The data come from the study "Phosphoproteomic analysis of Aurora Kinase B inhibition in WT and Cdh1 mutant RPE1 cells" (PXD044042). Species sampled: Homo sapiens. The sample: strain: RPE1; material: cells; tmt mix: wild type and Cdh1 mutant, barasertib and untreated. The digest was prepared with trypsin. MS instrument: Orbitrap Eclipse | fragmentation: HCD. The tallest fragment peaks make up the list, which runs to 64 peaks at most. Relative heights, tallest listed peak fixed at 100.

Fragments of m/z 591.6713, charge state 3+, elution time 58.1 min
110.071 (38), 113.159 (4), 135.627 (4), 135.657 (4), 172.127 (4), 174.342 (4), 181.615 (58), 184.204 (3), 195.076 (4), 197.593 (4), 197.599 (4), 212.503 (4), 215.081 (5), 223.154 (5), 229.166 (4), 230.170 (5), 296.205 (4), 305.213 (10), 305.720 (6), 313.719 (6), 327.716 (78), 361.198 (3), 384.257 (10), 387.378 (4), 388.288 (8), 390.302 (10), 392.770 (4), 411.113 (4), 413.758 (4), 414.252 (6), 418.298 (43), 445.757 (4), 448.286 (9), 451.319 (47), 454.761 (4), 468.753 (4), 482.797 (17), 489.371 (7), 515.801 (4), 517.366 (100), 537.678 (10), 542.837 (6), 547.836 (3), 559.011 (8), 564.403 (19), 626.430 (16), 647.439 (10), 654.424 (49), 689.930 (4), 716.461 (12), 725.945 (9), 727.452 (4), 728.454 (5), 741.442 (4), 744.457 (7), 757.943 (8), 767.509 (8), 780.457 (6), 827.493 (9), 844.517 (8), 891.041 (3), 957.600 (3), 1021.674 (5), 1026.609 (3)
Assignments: 451.319 y1, 564.403 y2, 418.298 b1, 517.366 b2, 654.424 b3, 327.716 b3 2+, 767.509 b4, 384.257 b4 2+, 448.286 b5 2+, 647.439 y3-CH4SO, 780.457 y4-H3PO4, 454.761 y5-H3PO4 2+, 482.797 b6-H3PO4 2+, 390.302 a1, 489.371 a2, 626.430 a3, 559.011 parent-H3PO4 3+, 110.071 Imm-H, 305.213 whole tag
Putative IDs:
1. [TMTpro]-LVHIQS[Phospho]M[Oxidation]LK[TMTpro], probability 99%
Modified residues: a TMTpro tag on the N-terminus, phosphorylation on S6, oxidation on M7 and a TMTpro tag on K9
Backbone bonds with an ion: 7 of 8
Source protein: DENN domain-containing protein 2B (DENND2B, P78524)
Location: 668-676
Organism: Homo sapiens
Order not shown by the fragments: S6-M7